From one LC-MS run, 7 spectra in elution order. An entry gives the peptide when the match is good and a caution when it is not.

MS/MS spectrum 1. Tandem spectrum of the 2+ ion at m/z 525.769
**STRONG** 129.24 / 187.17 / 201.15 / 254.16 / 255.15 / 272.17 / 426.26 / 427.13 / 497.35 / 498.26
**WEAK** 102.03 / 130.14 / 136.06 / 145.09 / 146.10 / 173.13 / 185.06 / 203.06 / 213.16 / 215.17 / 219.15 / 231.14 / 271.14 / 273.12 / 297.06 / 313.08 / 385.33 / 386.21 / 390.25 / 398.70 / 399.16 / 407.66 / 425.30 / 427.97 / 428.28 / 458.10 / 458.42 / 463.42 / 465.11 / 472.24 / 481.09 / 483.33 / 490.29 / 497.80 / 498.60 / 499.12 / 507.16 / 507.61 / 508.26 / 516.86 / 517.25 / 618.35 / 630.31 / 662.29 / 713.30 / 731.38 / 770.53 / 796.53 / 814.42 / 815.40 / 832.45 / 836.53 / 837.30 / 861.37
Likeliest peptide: TLKGETTTEA
Est. probability: 98%
Mods: none; Calculated mass: 1049.5241 Da; Matched intensity: 17%; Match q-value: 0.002; Protein match: Immunoglobulin G-binding protein G (spg, P06654)
Peak annotations:
m/z 187.17: a2
m/z 201.15: y2-18
m/z 215.17: b2
m/z 219.15: y2
m/z 630.31: b6
m/z 713.30: b7-18
m/z 731.38: b7
m/z 814.42: b8-18
m/z 815.40: b8-17
m/z 832.45: b8
m/z 836.53: y8

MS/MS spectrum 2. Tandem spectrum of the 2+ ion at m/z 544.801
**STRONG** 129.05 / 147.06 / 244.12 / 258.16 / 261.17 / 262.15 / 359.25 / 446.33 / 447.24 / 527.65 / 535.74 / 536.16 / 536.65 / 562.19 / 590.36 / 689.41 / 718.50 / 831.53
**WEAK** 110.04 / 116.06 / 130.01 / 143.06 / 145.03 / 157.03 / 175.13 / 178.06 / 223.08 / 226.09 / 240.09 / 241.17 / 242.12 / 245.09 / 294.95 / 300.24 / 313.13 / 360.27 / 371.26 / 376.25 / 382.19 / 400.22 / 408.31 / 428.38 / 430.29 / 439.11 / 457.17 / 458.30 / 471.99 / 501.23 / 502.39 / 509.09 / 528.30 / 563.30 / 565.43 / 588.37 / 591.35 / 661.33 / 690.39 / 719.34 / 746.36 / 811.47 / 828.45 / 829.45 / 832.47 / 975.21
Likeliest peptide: EQIKTLN[Deamidated]NK
Est. probability: 90%
Other contenders: EQIKTLNN[Deamidated]K - 10%
Mods: deamidation on N7; Calculated mass: 1087.5873 Da; Matched intensity: 41%; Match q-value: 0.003
Peak annotations (best match):
m/z 129.05: y1-18
m/z 147.06: y1
m/z 240.09: b2-18
m/z 244.12: y2-17
m/z 258.16: b2
m/z 261.17: y2
m/z 371.26: b3
m/z 376.25: y3
m/z 535.74: prec-18^2+
m/z 536.65: prec-17^2+
m/z 590.36: y5
m/z 591.35: y5 13C
m/z 718.50: y6
m/z 811.47: b7-17
m/z 828.45: b7
m/z 831.53: y7
m/z 832.47: y7 13C

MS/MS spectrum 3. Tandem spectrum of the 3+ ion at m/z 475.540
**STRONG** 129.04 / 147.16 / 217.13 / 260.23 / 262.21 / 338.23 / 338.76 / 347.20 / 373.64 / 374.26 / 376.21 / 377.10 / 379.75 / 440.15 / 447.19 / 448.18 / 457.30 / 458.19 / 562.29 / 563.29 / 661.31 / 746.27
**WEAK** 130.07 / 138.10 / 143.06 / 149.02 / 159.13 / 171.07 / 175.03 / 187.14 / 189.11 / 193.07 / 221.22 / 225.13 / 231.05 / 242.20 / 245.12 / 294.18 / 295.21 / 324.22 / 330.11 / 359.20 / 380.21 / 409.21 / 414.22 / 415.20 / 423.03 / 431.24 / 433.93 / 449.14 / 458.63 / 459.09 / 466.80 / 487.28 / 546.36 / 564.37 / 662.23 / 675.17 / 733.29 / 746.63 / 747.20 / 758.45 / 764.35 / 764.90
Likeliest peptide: PASGGSGFSDAGGDSR
Est. probability: 99%
Mods: none; Calculated mass: 1423.5964 Da; Matched intensity: 20%; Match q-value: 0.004; Protein match: Protein-glutamine gamma-glutamyltransferase K (Tgm1, Q9JLF6)
Peak annotations:
m/z 175.03: y1
m/z 262.21: y2
m/z 359.20: y3-18
m/z 377.10: y3
m/z 457.30: b6
m/z 562.29: y6
m/z 661.31: b8
m/z 764.35: y8

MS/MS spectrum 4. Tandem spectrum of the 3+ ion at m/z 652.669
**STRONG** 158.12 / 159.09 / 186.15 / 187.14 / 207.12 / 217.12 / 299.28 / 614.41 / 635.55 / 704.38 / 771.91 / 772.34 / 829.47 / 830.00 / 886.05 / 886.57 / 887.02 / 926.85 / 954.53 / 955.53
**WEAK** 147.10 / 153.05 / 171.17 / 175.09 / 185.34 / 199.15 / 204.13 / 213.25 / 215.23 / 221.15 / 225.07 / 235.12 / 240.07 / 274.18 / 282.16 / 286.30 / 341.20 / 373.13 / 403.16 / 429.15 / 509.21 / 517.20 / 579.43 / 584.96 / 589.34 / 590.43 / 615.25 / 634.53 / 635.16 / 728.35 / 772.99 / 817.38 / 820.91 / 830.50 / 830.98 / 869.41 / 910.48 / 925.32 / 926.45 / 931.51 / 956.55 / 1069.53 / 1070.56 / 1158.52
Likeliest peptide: NALN[Deamidated]GIRFDPENPQTLR
Est. probability: 80%
Peak annotations:
m/z 158.12: a2
m/z 175.09: y1
m/z 186.15: b2
m/z 282.16: b3-17
m/z 299.28: b3
m/z 517.20: y4
m/z 614.41: y5
m/z 615.25: y5 13C
m/z 728.35: y6
m/z 771.91: y13^2+
m/z 829.47: y14^2+
m/z 886.05: y15^2+
m/z 954.53: y8
m/z 955.53: y8 13C
m/z 1069.53: y9

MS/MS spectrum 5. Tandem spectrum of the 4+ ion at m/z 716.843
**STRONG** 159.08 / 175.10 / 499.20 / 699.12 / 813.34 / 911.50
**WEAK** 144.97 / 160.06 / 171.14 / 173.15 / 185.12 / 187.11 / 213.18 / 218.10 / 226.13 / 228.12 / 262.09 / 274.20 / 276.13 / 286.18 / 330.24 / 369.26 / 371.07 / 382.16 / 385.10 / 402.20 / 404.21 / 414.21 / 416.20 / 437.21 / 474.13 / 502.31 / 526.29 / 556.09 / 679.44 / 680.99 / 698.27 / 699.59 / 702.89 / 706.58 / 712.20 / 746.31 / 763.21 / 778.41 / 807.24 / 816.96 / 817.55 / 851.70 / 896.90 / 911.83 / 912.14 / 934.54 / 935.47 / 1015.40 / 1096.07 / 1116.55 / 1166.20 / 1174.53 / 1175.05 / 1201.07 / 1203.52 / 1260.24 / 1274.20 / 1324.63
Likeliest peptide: unidentified

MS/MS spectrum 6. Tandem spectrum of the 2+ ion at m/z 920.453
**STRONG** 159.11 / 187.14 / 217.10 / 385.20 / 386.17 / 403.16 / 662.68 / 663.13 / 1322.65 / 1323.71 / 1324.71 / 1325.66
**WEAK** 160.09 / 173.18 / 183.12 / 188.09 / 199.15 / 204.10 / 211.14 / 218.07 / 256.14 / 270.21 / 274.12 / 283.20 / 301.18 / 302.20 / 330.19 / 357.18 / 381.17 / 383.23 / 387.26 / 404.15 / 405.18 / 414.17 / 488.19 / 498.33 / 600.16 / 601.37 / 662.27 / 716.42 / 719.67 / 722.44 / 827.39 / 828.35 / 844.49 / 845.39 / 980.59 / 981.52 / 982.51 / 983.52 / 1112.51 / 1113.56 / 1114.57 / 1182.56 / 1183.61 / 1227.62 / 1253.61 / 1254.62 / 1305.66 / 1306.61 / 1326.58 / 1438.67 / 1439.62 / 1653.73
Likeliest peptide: no peptide assigned

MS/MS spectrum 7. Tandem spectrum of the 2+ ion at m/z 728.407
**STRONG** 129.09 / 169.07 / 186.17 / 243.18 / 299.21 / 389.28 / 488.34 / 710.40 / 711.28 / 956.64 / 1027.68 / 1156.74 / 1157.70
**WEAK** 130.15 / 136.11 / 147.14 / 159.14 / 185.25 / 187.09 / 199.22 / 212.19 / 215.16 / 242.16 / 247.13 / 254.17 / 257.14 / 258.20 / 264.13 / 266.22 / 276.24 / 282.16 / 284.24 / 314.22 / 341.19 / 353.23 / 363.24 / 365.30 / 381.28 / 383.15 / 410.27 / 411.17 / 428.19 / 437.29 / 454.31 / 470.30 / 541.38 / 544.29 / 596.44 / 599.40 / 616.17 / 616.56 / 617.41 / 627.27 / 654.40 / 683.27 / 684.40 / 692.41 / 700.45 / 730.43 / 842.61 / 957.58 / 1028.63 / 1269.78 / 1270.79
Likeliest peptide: GQLEAN[Deamidated]LLQVLEK
Est. probability: 55%
Other contenders: GQLEANLLQ[Deamidated]VLEK - 40%
Protein match: Keratin, type II cytoskeletal 80 (Krt80, Q0VBK2)
Peak annotations (best match):
m/z 129.09: y1-18
m/z 147.14: y1
m/z 169.07: b2-17
m/z 186.17: b2
m/z 258.20: y2-18
m/z 276.24: y2
m/z 282.16: b3-17
m/z 299.21: b3
m/z 365.30: y6^2+
m/z 389.28: y3
m/z 410.27: b4-18
m/z 411.17: b4-17
m/z 428.19: b4
m/z 470.30: y4-18 or y8-18^2+
m/z 488.34: y4
m/z 599.40: y5-17
m/z 710.40: b7-17
m/z 711.28: b7-17 13C
m/z 842.61: y7
m/z 957.58: y8
m/z 1028.63: y9
m/z 1157.70: y10
m/z 1270.79: y11

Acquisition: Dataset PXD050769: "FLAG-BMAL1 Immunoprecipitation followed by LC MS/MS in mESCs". The sample derives from Mus musculus. Digestion: trypsin. Instrument used: LTQ Orbitrap. Fragmentation used: HCD. Fragment m/z values are accurate only to about 0.5.